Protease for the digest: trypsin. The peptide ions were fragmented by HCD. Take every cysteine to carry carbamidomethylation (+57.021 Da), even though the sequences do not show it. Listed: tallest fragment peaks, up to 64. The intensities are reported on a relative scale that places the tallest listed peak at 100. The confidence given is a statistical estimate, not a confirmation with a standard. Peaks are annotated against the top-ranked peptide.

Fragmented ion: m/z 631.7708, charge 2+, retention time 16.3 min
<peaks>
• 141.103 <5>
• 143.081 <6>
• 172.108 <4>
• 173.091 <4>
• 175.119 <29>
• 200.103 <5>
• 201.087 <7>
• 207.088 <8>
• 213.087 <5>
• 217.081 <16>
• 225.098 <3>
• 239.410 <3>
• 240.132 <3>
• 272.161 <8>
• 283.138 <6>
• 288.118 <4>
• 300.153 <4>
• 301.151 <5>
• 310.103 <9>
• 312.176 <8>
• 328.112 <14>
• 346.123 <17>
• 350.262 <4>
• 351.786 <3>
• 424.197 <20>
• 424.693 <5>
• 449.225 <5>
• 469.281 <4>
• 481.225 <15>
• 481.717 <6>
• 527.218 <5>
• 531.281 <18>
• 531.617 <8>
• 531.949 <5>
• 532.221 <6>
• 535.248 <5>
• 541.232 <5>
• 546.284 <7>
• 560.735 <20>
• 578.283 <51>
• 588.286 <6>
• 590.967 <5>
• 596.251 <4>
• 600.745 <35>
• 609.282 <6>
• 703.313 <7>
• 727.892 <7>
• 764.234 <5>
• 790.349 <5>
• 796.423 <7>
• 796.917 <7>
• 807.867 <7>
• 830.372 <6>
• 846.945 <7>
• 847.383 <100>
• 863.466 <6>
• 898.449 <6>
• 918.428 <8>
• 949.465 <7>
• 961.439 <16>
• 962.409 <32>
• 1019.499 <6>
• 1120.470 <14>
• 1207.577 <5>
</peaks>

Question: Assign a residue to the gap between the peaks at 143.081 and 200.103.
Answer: A gap of 57.022 fits glycine (G), residue mass 57.021.

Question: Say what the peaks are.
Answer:
| m/z | ion |
|---|---|
| 847.383 | y7 |
| 962.409 | y8 |
| 175.119 | y1 |
| 424.197 | y3-NH3 |
| 560.735 | y10 2+ |
| 217.081 | int(TD) |
| 1120.470 | y10 |
| 312.176 | y2 |
| 703.313 | y5 |
| 283.138 | b4-H2O |
| 532.221 | y9 2+ |
| 588.286 | y4 |
| 143.081 | b2 |
| 790.349 | y6 |
| 200.103 | b3 |
| 301.151 | b4 |
| 596.251 | y11 2+ |
| 172.108 | a3 |

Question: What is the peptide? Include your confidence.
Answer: AAGTDGSDFQ[Deamidated]HR (prob. 0.99)